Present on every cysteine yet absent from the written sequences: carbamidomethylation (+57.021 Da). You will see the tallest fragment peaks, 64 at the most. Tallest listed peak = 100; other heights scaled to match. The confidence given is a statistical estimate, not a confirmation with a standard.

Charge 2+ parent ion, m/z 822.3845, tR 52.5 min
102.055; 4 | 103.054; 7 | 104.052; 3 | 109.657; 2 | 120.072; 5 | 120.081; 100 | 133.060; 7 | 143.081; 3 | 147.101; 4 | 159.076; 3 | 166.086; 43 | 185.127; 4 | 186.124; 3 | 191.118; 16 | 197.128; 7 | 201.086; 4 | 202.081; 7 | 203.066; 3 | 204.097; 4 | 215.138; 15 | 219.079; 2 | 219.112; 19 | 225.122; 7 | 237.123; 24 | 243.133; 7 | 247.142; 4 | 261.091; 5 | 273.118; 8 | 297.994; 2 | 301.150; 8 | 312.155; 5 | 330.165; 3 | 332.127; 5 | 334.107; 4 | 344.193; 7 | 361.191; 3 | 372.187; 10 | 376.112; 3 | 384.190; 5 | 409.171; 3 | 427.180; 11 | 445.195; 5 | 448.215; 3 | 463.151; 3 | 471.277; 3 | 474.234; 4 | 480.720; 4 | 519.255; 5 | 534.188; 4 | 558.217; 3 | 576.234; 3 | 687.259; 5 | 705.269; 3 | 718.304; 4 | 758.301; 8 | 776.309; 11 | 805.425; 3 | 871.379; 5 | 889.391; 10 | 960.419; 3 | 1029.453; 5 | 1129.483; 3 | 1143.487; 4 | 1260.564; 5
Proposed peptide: ELSDMEAIASNVFAF
Assignment confidence: 99%
Other possibilities: none in contention
Molecular formula: C73H110N16O25S | Theoretical neutral mass: 1642.7549 Da | Precursor error: -0.3 ppm | Matched intensity: 78% | Precursor neutral mass: 1642.754 Da | Stretches of unproven order: E1-L2, S10-V12
Peak assignments: [(102.055, "a1"), (104.052, "Imm-M"), (120.081, "Imm-F"), (159.076, "AS internal"), (166.086, "y1"), (185.127, "AI internal"), (201.086, "EA internal"), (202.081, "SN internal"), (203.066, "SD internal"), (215.138, "a2"), (219.112, "y2-H2O"), (225.122, "b2-H2O"), (237.123, "y2"), (243.133, "b2"), (247.142, "VF internal"), (261.091, "ME internal"), (273.118, "ASN internal"), (301.150, "SNV internal"), (312.155, "b3-H2O"), (330.165, "b3"), (332.127, "MEA internal"), (334.107, "SDM internal"), (372.187, "ASNV internal"), (384.190, "y3"), (427.180, "b4-H2O"), (445.195, "b4"), (448.215, "SNVF internal"), (463.151, "SDME internal"), (558.217, "b5-H2O"), (576.234, "b5"), (687.259, "b6-H2O"), (705.269, "b6"), (758.301, "b7-H2O"), (776.309, "b7"), (871.379, "b8-H2O"), (889.391, "b8"), (960.419, "b9"), (1029.453, "b10-H2O"), (1143.487, "b11-H2O"), (1260.564, "b12")]

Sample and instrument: Protease: trypsin. Instrument: Q Exactive HF, HCD.